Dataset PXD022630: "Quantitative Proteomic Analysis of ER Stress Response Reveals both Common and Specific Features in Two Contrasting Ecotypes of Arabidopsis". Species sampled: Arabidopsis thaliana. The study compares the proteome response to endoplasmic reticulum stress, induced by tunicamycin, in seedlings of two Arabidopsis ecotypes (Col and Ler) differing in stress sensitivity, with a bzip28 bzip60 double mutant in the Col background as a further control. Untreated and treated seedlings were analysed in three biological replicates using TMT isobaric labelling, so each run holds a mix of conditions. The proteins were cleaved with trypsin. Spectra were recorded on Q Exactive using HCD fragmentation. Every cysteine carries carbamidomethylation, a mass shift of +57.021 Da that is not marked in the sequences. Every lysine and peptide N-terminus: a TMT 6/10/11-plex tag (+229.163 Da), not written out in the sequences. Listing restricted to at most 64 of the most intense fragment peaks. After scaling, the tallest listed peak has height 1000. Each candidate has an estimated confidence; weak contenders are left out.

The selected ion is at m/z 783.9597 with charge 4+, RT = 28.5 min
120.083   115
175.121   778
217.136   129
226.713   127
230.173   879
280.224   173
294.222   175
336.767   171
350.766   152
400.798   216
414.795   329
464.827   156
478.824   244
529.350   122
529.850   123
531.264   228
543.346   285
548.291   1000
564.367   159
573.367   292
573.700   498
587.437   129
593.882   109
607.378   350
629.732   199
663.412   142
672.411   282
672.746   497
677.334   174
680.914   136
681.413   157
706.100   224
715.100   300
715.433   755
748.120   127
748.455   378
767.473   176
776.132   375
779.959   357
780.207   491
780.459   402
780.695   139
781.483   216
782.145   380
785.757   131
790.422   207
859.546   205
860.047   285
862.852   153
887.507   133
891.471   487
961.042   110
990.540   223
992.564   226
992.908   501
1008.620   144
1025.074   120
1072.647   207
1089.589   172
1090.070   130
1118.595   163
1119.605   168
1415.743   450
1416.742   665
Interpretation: KLQQEQFKPAEQVTLEPFER
ID confidence: firm
Formula: C134[13C]12H233N32[15N]3O40
Precursor mass error: +16.2 ppm
Explained intensity: 61%
Neutral mass: 3131.810 Da
Order taken from the database: P9-E11, P17-E19
Assignments: 175.12 (y1) | 548.29 (y4) | 677.33 (y5) | 790.42 (y6) | 891.47 (y7) | 990.54 (y8) | 1118.60 (y9) | 1415.74 (y12) | 587.44 (b1) | 294.22 (b1(2+)) | 350.77 (b2(2+)) | 414.80 (b3(2+)) | 478.82 (b4(2+)) | 543.35 (b5(2+)) | 607.38 (b6(2+)) | 680.91 (b7(2+)) | 859.55 (b8(2+)) | 573.37 (b8(3+)) | 672.41 (b11(3+)) | 715.10 (b12(3+)) | 748.12 (b13(3+)) | 531.26 (y4-NH3) | 120.08 (immonium F) | 230.17 (whole tag) | 573.70 (b8(3+) iso1) | 672.75 (b11(3+) iso1) | 681.41 (b7(2+) iso1) | 715.43 (b12(3+) iso1) | 860.05 (b8(2+) iso1) | 1119.61 (y9 iso1) | 1416.74 (y12 iso1)